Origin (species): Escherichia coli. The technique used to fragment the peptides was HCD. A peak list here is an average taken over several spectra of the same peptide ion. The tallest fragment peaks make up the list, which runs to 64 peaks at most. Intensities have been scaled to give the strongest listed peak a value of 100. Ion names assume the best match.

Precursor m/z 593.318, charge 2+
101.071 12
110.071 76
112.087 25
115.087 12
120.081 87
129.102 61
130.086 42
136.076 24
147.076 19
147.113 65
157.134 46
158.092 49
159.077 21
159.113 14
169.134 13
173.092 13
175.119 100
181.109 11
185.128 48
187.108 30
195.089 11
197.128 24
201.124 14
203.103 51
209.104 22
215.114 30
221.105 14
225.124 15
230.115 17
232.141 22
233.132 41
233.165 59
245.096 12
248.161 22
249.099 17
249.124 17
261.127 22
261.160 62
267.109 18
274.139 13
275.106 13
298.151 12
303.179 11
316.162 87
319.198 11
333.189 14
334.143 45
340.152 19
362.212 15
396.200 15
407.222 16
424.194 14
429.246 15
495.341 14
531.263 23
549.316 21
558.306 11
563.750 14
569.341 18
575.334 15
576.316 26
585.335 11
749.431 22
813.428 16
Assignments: 110.071 [imm. H], 129.102 [y1-H2O], 130.086 [y1-NH3], 147.113 [y1], 157.134 [a2], 185.128 [b2], 248.161 [y2], 319.198 [y3], 407.222 [y7++], 569.341 [y5], 749.431 [y7-CH4SO], 813.428 [y7]
Matches:
1. IATSPM[+15.9949]HIATK | 99%
Modifications: oxidation on M6
Calculated monoisotopic mass: 1184.6223 Da
Residues the ladder does not order: I1-A2, T3-S4, P5-M6, H7-I8